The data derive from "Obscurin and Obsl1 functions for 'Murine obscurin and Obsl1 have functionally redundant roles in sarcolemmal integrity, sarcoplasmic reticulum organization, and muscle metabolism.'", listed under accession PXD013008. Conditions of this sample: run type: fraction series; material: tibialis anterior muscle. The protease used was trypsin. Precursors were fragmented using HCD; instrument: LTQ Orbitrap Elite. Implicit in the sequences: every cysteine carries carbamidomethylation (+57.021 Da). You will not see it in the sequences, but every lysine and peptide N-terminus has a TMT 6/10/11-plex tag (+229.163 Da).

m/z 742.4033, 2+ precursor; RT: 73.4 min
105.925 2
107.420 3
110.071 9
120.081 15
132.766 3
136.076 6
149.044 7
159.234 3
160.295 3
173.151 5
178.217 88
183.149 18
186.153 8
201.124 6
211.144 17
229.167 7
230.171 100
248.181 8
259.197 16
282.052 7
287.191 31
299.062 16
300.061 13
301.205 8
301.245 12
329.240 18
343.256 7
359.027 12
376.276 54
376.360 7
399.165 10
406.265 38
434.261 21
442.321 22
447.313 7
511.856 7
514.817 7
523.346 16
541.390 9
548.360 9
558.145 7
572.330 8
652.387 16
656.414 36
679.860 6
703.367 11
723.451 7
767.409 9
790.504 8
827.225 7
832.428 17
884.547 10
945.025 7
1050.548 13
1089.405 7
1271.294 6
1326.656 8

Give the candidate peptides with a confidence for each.
GFPWDEFK (99%)

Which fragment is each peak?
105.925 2 unknown
107.420 3 unknown
110.071 9 unknown
120.081 15 imm F
132.766 3 unknown
136.076 6 unknown
149.044 7 unknown
159.234 3 unknown
160.295 3 unknown
173.151 5 unknown
178.217 88 unknown
183.149 18 unknown
186.153 8 unknown
201.124 6 unknown
211.144 17 unknown
229.167 7 unknown
230.171 100 intact tag
248.181 8 unknown
259.197 16 a1
282.052 7 unknown
287.191 31 b1
299.062 16 unknown
300.061 13 unknown
301.205 8 unknown
301.245 12 unknown
329.240 18 unknown
343.256 7 unknown
359.027 12 unknown
376.276 54 y1
376.360 7 unknown
399.165 10 int PWD
406.265 38 a2
434.261 21 b2
442.321 22 unknown
447.313 7 unknown
511.856 7 unknown
514.817 7 unknown
523.346 16 y2
541.390 9 unknown
548.360 9 unknown
558.145 7 unknown
572.330 8 unknown
652.387 16 y3
656.414 36 unknown
679.860 6 unknown
703.367 11 unknown
723.451 7 unknown
767.409 9 y4
790.504 8 unknown
827.225 7 unknown
832.428 17 b5
884.547 10 unknown
945.025 7 unknown
1050.548 13 y6
1089.405 7 unknown
1271.294 6 unknown
1326.656 8 unknown

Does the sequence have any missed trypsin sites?
No missed cleavages.